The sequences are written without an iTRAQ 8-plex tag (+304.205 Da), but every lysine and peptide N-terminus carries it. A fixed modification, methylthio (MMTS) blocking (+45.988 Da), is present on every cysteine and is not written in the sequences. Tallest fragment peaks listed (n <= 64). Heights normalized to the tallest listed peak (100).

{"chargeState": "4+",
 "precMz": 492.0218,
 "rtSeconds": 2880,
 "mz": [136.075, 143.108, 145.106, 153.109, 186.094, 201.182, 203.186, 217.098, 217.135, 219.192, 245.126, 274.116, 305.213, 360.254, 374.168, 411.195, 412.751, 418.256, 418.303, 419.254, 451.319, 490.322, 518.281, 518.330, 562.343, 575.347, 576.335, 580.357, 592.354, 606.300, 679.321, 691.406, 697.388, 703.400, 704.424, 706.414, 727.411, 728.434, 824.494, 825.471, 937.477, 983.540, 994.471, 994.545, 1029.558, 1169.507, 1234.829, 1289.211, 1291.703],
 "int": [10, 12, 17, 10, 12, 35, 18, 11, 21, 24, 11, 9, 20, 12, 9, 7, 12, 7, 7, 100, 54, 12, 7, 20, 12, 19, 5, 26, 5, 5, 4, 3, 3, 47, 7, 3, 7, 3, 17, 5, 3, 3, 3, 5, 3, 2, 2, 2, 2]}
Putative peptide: NVGQFSGFPFEK, firm
Mods: only the fixed ones
Chemical formula: C78[13C]14H137N21[15N]2O24
Calculated monoisotopic mass: 1964.0617 Da
Intensity explained: 52%
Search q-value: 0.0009
Protein: Protein DEK (DEK, P35659)
Stretches of unproven order: F5-G7, P9-F10
Ions assigned: 419.254 [b1]; 451.319 [y1]; 703.400 [b4]; 580.357 [y2]; 305.213 [tag ion]; 518.330 [b2]; 575.347 [b3]; 824.494 [y4]; 562.343 [y2-H2O]; 412.751 [y4^2]; 490.322 [a2]; 994.545 [b7]

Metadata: Sample species: Homo sapiens. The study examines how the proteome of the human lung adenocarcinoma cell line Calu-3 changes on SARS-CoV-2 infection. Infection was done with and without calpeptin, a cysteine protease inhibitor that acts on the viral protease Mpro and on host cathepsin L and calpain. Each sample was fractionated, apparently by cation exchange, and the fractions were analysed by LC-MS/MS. Experimental condition: strain: Calu-3; material: cells. Digested with trypsin. Spectra from TripleTOF 5600.